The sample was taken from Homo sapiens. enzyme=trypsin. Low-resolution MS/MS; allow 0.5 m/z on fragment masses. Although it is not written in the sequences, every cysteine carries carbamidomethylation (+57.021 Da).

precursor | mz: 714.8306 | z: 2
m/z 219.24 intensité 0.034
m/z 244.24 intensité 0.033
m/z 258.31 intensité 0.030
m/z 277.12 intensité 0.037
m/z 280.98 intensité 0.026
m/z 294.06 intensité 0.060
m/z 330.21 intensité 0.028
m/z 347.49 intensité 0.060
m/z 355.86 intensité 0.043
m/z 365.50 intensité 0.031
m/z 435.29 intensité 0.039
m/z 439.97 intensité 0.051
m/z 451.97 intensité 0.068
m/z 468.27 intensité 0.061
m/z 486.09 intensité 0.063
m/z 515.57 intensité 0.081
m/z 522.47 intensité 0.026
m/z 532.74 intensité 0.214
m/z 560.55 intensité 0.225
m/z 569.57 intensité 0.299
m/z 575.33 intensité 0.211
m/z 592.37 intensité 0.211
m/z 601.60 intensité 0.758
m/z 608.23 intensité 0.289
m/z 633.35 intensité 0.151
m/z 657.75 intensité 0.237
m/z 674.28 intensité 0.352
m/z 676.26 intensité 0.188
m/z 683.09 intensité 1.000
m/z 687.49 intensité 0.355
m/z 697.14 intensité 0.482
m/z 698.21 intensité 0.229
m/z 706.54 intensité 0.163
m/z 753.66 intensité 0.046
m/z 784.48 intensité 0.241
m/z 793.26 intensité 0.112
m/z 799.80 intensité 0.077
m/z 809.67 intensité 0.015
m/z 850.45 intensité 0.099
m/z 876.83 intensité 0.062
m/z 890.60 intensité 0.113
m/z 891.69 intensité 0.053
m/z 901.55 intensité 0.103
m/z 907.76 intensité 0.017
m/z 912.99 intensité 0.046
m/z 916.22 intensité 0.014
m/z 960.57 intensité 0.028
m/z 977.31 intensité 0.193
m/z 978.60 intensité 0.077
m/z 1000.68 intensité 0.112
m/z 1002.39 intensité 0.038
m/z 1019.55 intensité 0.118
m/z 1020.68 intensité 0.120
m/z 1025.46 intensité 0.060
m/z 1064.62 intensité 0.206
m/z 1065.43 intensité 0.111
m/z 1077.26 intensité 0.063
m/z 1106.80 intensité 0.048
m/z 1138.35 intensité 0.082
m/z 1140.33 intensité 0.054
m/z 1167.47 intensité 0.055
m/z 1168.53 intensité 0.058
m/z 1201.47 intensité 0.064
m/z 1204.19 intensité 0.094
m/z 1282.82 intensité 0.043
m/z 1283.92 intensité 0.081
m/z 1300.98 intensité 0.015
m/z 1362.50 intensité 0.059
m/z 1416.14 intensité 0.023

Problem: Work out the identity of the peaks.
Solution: 753.66 is y7, 890.60 is y8 +H, 977.31 is y9 +S, 1064.62 is y10 +S, 532.74 is y10(2+), 1201.47 is y11 +H, 601.60 is y11(2+), 365.50 is b3 +NLH, 676.26 is b6 +SSH, 850.45 is b8 +SS, 1020.68 is b10 +GL, 1167.47 is b11 +M[Oxidation], 1282.82 is b12 +D, 244.24 is y2-H2O, 960.57 is y9-NH3, 592.37 is y11-H2O(2+), 347.49 is b3-H2O, 435.29 is b4-NH3, 891.69 is y8 13C, 1065.43 is y10 13C

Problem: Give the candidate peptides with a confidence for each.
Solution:
#1 NLHSSHSSGLM[Oxidation]DK, probability 0.99

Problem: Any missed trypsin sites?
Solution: Missed cleavages: none.

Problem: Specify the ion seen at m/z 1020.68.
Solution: m/z: 1020.68 | Ion: b10 | Description: the first 10 residues (NLHSSHSSGL), charge 1+

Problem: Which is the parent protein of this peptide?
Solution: Kinesin-like protein KIF14 (KIF14, Q15058), residues 1213 to 1225.